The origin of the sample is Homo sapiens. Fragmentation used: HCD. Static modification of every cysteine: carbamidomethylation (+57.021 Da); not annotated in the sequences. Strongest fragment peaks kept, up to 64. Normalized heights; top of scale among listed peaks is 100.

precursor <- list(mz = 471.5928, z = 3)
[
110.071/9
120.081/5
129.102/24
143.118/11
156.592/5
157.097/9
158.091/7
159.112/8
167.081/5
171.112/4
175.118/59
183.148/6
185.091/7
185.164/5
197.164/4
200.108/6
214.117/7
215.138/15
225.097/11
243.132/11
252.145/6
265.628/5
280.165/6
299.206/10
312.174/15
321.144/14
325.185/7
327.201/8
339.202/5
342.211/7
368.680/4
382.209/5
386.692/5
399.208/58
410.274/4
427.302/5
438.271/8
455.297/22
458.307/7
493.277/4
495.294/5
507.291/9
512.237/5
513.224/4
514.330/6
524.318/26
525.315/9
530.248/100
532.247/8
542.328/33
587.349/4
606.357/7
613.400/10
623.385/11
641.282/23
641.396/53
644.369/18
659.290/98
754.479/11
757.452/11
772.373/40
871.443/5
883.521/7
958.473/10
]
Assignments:
  175.118 y1 +R
  312.174 y2 +H
  156.592 y2 2+
  399.208 y3 +S
  200.108 y3 2+
  530.248 y4 +M
  265.628 y4 2+
  659.290 y5 +E
  772.373 y6 +L
  386.692 y6 2+
  871.443 y7 +V
  958.473 y8 +S
  342.211 b4
  455.297 b5 +I
  542.328 b6 +S
  641.396 b7 +V
  754.479 b8 +L
  883.521 b9 +E
  158.091 y1-NH3
  512.237 y4-H2O
  513.224 y4-NH3
  641.282 y5-H2O
  321.144 y5-H2O 2+
  325.185 b4-NH3
  438.271 b5-NH3
  524.318 b6-H2O
  623.385 b7-H2O
  427.302 a5
  514.330 a6
  613.400 a7
  129.102 internal GV-CO
  143.118 internal GI-CO
  157.097 internal GV
  171.112 internal GI
  214.117 internal GVG
  215.138 internal LE-CO
  225.097 internal SH
  243.132 internal LE
  327.201 internal GVGI
  110.071 H immonium
Candidates:
1) KGVGISVLEMSHR, probability 99%
PTMs: none
Mass error: -2.8 ppm
Protein: Phosphoserine aminotransferase (PSAT1, Q9Y617)
Residues: 33-45
Taxon: Homo sapiens
Neutral mass: 1411.757 Da
Order not fixed by the main ion series: K1-G4